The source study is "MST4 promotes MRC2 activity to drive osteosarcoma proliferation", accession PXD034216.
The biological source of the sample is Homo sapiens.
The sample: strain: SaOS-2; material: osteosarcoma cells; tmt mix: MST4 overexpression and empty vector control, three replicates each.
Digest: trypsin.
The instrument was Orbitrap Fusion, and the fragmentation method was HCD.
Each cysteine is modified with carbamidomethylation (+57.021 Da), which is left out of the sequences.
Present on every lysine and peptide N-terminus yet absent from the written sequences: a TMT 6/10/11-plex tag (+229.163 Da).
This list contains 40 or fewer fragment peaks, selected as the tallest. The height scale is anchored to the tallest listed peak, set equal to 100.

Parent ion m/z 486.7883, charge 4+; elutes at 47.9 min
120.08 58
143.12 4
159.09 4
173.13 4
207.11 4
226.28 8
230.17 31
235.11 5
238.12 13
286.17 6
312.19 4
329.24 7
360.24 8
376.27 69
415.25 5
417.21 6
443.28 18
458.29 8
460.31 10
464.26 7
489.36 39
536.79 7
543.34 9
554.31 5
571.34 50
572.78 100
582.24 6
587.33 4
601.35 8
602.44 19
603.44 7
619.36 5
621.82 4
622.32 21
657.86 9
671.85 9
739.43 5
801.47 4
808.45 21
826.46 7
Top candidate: MNSDRVPDVVLIK, secure
Modifications: only the fixed ones
Formula: C80[13C]8H152N20[15N]2O24S
Calculated monoisotopic mass: 1943.1280 Da
Order not shown by the fragments: M1-R5, V6-D8
Identified fragments: 230.17 is cleaved tag, 376.27 is y1, 417.21 is b5++, 489.36 is y2, 572.78 is b8++, 602.44 is y3, 622.32 is b9++, 671.85 is b10++